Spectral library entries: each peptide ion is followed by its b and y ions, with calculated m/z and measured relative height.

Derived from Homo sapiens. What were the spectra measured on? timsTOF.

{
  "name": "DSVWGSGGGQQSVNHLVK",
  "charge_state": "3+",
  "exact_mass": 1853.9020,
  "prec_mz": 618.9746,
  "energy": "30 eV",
  "peaks": [[302.135, 40, "b3"], [359.265, 53, "y3"], [496.324, 43, "y4"], [526.796, 46, "y9^2"], [545.235, 63, "b5"], [583.817, 48, "y11^2"], [612.328, 91, "y12^2"], [655.844, 59, "y13^2"], [684.355, 100, "y14^2"], [777.395, 87, "y15^2"], [796.468, 16, "y7"], [924.526, 20, "y8"], [931.390, 63, "b10"], [1052.585, 48, "y9"], [1109.606, 61, "y10"]]
}

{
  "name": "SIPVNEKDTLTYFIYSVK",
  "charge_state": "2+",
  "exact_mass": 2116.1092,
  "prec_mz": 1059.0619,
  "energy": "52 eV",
  "peaks": [[298.176, 58, "b3"], [333.213, 72, "y3"], [496.277, 100, "y4"], [511.287, 78, "b5"], [640.330, 46, "b6"], [756.429, 24, "y6"], [883.452, 71, "b8"], [1020.540, 87, "y8"], [1234.672, 33, "y10"]]
}

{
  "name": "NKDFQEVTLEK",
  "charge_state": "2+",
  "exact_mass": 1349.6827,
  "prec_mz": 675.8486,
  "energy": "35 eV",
  "peaks": [[358.172, 100, "b3"], [490.287, 58, "y4"], [589.356, 63, "y5"], [633.299, 24, "b5"], [718.398, 65, "y6"], [762.342, 18, "b6"], [861.410, 42, "b7"], [993.525, 45, "y8"], [1108.552, 28, "y9"]]
}

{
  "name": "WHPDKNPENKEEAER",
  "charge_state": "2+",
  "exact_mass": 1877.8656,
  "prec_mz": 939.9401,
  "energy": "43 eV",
  "peaks": [[324.146, 90, "b2"], [375.199, 84, "y3"], [504.241, 56, "y4"], [536.225, 81, "b4"], [633.284, 79, "y5"], [664.320, 67, "b5"], [778.363, 100, "b6"], [1101.517, 66, "y9"], [1343.655, 27, "y11"], [1555.735, 14, "y13"]]
}

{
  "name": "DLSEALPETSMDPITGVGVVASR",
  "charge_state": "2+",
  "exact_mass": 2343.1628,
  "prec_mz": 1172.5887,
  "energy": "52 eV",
  "peaks": [[516.230, 96, "b5"], [588.346, 79, "y6"], [629.314, 67, "b6"], [726.367, 72, "b7"], [744.436, 31, "y8"], [845.484, 100, "y9"], [956.457, 45, "b9"], [1055.621, 62, "y11"], [1170.648, 14, "y12"], [1174.530, 76, "b11"]]
}

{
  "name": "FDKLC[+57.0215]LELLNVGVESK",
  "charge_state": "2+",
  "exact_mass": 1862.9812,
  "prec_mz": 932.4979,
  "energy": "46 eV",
  "peaks": [[363.187, 99, "y3"], [504.282, 100, "b4"], [519.277, 89, "y5"], [618.346, 44, "y6"], [664.312, 94, "b5"], [732.389, 53, "y7"], [777.396, 88, "b6"], [845.473, 68, "y8"], [958.557, 94, "y9"], [1019.523, 48, "b8"], [1087.599, 55, "y10"], [1200.683, 29, "y11"], [1360.714, 52, "y12"]]
}

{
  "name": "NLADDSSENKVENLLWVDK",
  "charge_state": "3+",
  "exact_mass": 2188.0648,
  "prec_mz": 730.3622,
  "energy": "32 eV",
  "peaks": [[228.134, 44, "b2"], [262.140, 49, "y2"], [361.208, 64, "y3"], [414.198, 48, "b4"], [529.225, 95, "b5"], [537.739, 100, "b10^2"], [547.287, 64, "y4"], [587.273, 65, "b11^2"], [622.356, 76, "y10^2"], [660.372, 58, "y5"], [773.456, 27, "y6"], [787.415, 31, "y13^2"], [821.900, 44, "b15^2"], [830.931, 58, "y14^2"], [887.499, 43, "y7"], [888.444, 45, "y15^2"], [945.958, 99, "y16^2"], [981.476, 80, "y17^2"], [1016.541, 31, "y8"]]
}

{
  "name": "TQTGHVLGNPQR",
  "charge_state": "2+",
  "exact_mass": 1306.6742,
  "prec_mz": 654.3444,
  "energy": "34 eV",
  "peaks": [[571.295, 60, "y5"], [624.310, 67, "b6"], [684.379, 66, "y6"], [783.447, 52, "y7"], [794.416, 60, "b8"], [908.458, 98, "b9"], [977.528, 57, "y9"], [1078.575, 100, "y10"]]
}

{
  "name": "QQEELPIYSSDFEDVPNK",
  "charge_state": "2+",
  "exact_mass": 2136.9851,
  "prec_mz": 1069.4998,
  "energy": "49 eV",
  "peaks": [[358.208, 56, "y3"], [457.277, 60, "y4"], [515.210, 52, "b4"], [628.294, 72, "b5"], [848.415, 100, "y7"], [1050.474, 22, "y9"], [1413.653, 68, "y12"], [1510.706, 45, "y13"]]
}

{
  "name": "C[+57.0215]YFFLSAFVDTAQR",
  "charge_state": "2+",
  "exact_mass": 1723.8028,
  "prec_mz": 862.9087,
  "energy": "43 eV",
  "peaks": [[324.101, 60, "b2"], [374.215, 43, "y3"], [471.170, 100, "b3"], [475.262, 28, "y4"], [590.289, 32, "y5"], [618.238, 50, "b4"], [689.358, 33, "y6"], [731.322, 23, "b5"], [818.354, 19, "b6"], [836.426, 21, "y7"], [907.463, 12, "y8"], [994.495, 49, "y9"], [1107.579, 27, "y10"], [1254.648, 11, "y11"], [1401.716, 9, "y12"]]
}